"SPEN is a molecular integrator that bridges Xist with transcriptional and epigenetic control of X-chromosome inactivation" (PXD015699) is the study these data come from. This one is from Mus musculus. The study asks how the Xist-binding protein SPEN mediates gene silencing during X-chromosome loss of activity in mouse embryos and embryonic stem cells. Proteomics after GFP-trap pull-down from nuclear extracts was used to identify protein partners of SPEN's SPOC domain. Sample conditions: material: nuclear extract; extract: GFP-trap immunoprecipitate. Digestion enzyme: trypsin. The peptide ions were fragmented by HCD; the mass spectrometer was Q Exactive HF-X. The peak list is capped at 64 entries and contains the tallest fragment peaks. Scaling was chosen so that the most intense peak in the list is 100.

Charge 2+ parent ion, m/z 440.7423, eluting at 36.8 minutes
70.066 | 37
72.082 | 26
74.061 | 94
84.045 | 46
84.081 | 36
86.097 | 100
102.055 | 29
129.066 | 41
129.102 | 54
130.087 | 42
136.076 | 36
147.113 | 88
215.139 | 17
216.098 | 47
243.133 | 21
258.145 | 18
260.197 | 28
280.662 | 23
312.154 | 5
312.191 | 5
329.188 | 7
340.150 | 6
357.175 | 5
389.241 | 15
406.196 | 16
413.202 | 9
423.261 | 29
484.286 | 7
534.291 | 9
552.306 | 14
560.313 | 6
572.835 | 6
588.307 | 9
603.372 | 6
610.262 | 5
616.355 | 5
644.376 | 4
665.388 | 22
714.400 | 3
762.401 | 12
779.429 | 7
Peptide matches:
1. TNLEYLK: 99%
Modifications: none | Formula: C40H65N9O13 | Intensity explained: 76% | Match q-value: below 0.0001 | Protein: Structural maintenance of chromosomes protein 6 (Smc6, Q924W5) | Position in protein: 275-281 | Organism: Mus musculus | Order not shown by the fragments: none
Fragment ions:
* 74.06 = a1+
* 84.05 = immonium E-H2O
* 84.08 = immonium K-NH3
* 86.10 = immonium L/I
* 102.06 = immonium E
* 129.10 = y1-H2O+
* 130.09 = y1-NH3+
* 136.08 = immonium Y
* 147.11 = y1+
* 215.14 = internal LE-CO
* 216.10 = b2+
* 243.13 = internal LE
* 260.20 = y2+
* 312.15 = b3-NH3+
* 357.18 = internal NLE
* 406.20 = internal LEY
* 423.26 = y3+
* 534.29 = y4-H2O+
* 552.31 = y4+
* 665.39 = y5+
* 762.40 = y6-NH3+
* 779.43 = y6+